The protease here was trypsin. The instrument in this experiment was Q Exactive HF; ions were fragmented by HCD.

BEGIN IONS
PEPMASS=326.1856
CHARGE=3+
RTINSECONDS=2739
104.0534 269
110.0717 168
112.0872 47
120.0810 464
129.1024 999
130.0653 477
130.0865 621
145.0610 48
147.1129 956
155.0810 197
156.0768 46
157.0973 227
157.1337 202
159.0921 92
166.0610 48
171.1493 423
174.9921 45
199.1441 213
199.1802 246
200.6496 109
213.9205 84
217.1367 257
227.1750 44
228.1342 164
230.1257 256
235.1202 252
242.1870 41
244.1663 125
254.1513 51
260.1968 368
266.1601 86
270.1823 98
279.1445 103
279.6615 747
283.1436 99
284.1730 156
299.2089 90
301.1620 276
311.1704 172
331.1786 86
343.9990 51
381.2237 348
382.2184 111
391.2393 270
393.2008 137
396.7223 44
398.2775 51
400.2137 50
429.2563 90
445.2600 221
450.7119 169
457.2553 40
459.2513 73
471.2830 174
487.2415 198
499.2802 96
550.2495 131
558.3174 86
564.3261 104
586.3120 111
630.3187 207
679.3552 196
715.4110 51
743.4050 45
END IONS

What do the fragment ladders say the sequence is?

Precursor neutral mass is 975.535 Da (m/z 326.1856, charge state 3+).

y series read C-terminus first; origin at water plus a proton (19.018):
y1 147.1129: +128.0951 = K
y2 260.1968: +113.0839 = L/I
y3 391.2393: +131.0425 = M
Delta (MH+ - last y): 585.30 = an unread stretch

The b series is read from the N-terminus and starts from a proton (1.007):
b2 145.0610: +144.0537 = possibly G + S (order not shown)
b3 301.1620: +156.1010 = R
b4 487.2415: +186.0795 = W
b5 586.3120: +99.0705 = V
Subtracting water and the last b ion from MH+: 372.22 = an unread stretch

Combined: <144.0537>RWVMLK. These steps give only the mass of each gap. Leu and Ile weigh the same, so both are written L.

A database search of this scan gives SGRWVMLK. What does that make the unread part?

144.0537: SG, 144.053 by calculation
The peptide's calculated mass is 975.532 Da.

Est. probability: 99%
Peak annotations:
129.1024 → y1-H2O
147.1129 → y1
130.0865 → y1-NH3
260.1968 → y2
301.1620 → b3
391.2393 → y3
104.0534 → imm M
235.1202 → b4-H2O++
445.2600 → y7++
487.2415 → b4
586.3120 → b5
499.2802 → int(GRWV)
159.0921 → imm W
558.3174 → a5
145.0610 → b2
112.0872 → imm R-NH3
242.1870 → y2-H2O